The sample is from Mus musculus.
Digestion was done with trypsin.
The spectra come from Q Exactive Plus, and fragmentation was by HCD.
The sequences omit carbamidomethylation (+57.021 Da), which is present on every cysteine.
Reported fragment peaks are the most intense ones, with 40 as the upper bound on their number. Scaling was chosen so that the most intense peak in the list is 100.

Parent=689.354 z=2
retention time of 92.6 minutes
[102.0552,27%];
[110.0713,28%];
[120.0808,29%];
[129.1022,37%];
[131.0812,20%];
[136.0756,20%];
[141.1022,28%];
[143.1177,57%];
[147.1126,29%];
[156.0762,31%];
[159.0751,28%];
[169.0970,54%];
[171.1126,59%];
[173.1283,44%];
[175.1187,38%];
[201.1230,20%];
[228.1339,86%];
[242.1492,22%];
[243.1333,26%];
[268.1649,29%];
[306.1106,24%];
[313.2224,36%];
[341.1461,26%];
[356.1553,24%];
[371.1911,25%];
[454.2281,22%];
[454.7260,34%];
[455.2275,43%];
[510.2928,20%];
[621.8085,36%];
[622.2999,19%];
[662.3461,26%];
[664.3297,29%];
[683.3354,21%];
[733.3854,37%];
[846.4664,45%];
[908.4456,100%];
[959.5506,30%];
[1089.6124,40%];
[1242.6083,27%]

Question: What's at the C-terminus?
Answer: Histidine [H].

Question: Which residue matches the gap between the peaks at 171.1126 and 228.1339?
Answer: A gap of 57.0213 fits glycine (G), residue mass 57.0215.

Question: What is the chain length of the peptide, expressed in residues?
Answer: 13 amino acid residues.

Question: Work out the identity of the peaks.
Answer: 156.08 [y1 +H]; 356.16 [y3 +EA]; 455.23 [y4 +V]; 683.34 [y6 +DL]; 908.45 [y8 +PQ]; 454.73 [y8^2+]; 171.11 [b2 +VA]; 228.13 [b3 +G]; 143.12 [a2]; 242.15 [int AGL]; 341.15 [int PQD]; 371.19 [int AGLE]; 454.23 [int PQDL]; 102.06 [immonium E]; 110.07 [immonium H]

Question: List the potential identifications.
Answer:
1. VAGLEPQDLVEAH | 99%

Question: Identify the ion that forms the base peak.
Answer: The peak at m/z 908.4456 belongs to y8, i.e. the last 8 residues (PQDLVEAH), charge 1+.

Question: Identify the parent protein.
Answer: NAD-dependent protein deacetylase sirtuin-2 (Sirt2, Q8VDQ8), residues 175 to 187.